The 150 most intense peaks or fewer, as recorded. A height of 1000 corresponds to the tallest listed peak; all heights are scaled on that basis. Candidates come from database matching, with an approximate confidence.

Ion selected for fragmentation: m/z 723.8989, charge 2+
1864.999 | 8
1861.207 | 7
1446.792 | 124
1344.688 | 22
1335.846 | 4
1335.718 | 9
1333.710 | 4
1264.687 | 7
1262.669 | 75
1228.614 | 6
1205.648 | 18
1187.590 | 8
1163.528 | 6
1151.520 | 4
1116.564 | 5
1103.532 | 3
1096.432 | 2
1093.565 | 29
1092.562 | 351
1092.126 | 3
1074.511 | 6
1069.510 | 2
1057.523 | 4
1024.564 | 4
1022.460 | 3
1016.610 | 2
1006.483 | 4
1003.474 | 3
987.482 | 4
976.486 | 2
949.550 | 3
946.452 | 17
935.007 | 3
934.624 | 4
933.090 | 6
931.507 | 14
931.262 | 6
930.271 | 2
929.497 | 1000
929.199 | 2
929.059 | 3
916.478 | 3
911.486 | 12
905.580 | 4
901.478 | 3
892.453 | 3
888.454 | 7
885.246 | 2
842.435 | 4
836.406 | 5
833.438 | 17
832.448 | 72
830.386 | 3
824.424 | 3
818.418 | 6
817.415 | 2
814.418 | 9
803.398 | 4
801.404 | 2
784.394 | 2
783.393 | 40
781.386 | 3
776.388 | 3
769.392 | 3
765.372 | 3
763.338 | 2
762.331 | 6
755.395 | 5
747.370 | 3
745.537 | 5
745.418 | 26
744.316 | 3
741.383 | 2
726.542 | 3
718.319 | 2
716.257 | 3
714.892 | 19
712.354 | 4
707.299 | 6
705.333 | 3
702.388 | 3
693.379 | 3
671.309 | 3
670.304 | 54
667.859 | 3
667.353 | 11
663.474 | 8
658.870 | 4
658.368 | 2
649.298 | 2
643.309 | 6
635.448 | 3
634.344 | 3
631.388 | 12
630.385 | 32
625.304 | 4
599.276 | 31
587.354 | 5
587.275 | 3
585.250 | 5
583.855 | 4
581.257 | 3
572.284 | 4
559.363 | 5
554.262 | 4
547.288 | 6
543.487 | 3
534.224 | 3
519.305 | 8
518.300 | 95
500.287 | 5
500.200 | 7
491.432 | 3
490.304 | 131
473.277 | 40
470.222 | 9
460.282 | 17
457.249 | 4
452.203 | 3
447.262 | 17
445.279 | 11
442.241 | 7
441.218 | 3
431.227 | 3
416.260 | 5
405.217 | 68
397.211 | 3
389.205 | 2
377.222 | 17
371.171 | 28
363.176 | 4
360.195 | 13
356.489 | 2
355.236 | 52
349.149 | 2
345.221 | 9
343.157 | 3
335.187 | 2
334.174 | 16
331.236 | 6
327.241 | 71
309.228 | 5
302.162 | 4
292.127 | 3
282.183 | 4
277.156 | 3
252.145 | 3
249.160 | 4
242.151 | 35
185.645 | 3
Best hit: LAGLYPSDAVEALK
Probability: 0.99
Modifications: none
Formula: C66H107N15O21
Precursor error: +4.6 ppm
Cleavages seen: 12 of 13
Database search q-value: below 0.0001
Labelled peaks:
242.151  b3
249.160  internal LY-CO
277.156  internal LY
327.241  a4
331.236  y3
355.236  b4
405.217  internal AGLY
460.282  y4
490.304  a5
500.287  b5-H2O
518.300  b5
519.305  b5 isotope
630.385  y6
631.388  y6 isotope
667.353  y13++
667.859  y13++ isotope
702.388  b7
714.892  precursor-H2O++
745.418  y7
817.415  b8
832.448  y8
888.454  b9
911.486  y9-H2O
929.497  y9
1092.562  y10
1093.565  y10 isotope
1116.564  b11
1187.590  b12
1205.648  y11
1262.669  y12
1333.710  y13
1446.792  precursor

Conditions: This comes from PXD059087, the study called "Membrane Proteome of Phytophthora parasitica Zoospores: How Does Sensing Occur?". The origin of the sample is Phytophthora nicotianae. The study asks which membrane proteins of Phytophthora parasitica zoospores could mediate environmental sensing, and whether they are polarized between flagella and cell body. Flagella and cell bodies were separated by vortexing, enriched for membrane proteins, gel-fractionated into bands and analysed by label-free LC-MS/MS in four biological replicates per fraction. Experimental condition: material: zoospore flagella membrane fraction; time: zoospore stage; medium: V8 liquid medium, then 2% water agar for 7 days, zoospores released in water; extract: membrane-enriched (Mem-PER), SDS-PAGE gel band in-gel tryptic digest. Enzymatic digestion was performed using trypsin. The instrument in this experiment was timsTOF Pro.